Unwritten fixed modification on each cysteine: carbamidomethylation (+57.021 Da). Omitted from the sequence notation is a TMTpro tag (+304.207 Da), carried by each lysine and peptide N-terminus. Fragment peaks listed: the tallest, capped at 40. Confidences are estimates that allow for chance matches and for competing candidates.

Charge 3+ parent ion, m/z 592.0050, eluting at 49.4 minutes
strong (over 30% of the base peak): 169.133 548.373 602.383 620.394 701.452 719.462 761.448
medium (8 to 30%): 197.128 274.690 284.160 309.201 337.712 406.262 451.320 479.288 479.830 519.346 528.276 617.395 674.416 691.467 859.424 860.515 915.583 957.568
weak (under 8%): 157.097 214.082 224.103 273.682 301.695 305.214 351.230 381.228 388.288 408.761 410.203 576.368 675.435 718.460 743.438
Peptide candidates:
1) TITVPVSGS[Phospho]PK [firm]
Modifications: phosphorylation on S9
Chemical formula: C64[13C]14H135N14[15N]4O25P
Precursor mass error: -0.2 ppm
Share of listed intensity explained: 89%
Source protein: BRCA2-interacting transcriptional repressor EMSY (EMSY, Q7Z589)
Protein's organism: Homo sapiens
Ion assignments: 169.13 is int(VP-CO), 197.13 is int(VP), 274.69 is y2++, 284.16 is int(PVS), 305.21 is whole tag, 309.20 is y3-H3PO4++, 337.71 is y4-H3PO4++, 381.23 is y5-H3PO4++, 406.26 is b1+, 451.32 is y1+, 479.29 is y7-H3PO4++, 519.35 is b2+, 528.28 is y7++, 548.37 is y2+, 602.38 is b3-H2O+, 617.40 is y3-H3PO4+, 620.39 is b3+, 674.42 is y4-H3PO4+, 691.47 is a4+, 701.45 is b4-H2O+, 719.46 is b4+, 761.45 is y5-H3PO4+, 859.42 is y5+, 860.52 is y6-H3PO4+, 915.58 is b6+, 957.57 is y7-H3PO4+

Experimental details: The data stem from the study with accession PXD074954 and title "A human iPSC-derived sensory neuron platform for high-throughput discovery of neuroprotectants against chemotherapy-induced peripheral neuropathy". The origin of the sample is Homo sapiens. The sample: run type: fraction series; extract: Fe-NTA phosphopeptide enrichment; fraction: 11. The proteins underwent trypsin digestion. How were the spectra acquired? On Orbitrap Ascend, using HCD.